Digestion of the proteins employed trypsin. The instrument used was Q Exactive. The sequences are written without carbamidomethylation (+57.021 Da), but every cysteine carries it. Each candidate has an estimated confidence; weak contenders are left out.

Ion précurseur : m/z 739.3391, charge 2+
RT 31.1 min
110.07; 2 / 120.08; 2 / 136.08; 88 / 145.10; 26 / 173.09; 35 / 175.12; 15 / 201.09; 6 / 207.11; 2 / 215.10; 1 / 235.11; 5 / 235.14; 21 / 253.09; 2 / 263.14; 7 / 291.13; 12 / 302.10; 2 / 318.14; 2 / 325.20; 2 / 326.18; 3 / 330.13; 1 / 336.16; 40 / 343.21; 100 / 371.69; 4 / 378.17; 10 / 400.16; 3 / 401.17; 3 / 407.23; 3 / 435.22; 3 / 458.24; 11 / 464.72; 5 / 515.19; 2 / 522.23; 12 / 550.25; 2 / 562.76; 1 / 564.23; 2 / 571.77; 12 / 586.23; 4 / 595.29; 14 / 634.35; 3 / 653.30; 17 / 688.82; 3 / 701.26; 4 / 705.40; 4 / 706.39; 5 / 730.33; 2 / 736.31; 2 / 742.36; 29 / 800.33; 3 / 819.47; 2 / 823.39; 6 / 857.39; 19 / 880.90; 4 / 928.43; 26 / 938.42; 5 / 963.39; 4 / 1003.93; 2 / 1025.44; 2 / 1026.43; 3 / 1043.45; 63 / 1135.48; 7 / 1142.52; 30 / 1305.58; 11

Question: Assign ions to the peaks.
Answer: {"175.12": "y1", "343.21": "y3", "458.24": "y4", "595.29": "y5", "742.36": "y6", "371.69": "y6++", "857.39": "y7", "928.43": "y8", "464.72": "y8++", "1043.45": "y9", "522.23": "y9++", "1142.52": "y10", "571.77": "y10++", "1305.58": "y11", "653.30": "y11++", "688.82": "y12++", "173.09": "b2", "336.16": "b3", "435.22": "b4", "550.25": "b5", "736.31": "b7", "1135.48": "b10", "325.20": "y3-H2O", "326.18": "y3-NH3", "1025.44": "y9-H2O", "1026.43": "y9-NH3", "562.76": "y10-H2O++", "318.14": "b3-H2O", "145.10": "a2", "407.23": "a4", "730.33": "precursor-H2O++", "207.11": "internal-AY-CO", "215.10": "internal-VD", "235.11": "internal-AY", "235.14": "internal-YV-CO", "253.09": "internal-HD", "263.14": "internal-YV", "302.10": "internal-DAD", "378.17": "internal-YVD", "400.16": "internal-DFH", "401.17": "internal-VDAD", "515.19": "internal-DFHD", "110.07": "imm. H", "120.08": "imm. F", "136.08": "imm. Y"}

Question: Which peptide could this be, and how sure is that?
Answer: TAYVDADFHDPAR (99%)

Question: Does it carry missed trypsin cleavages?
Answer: None.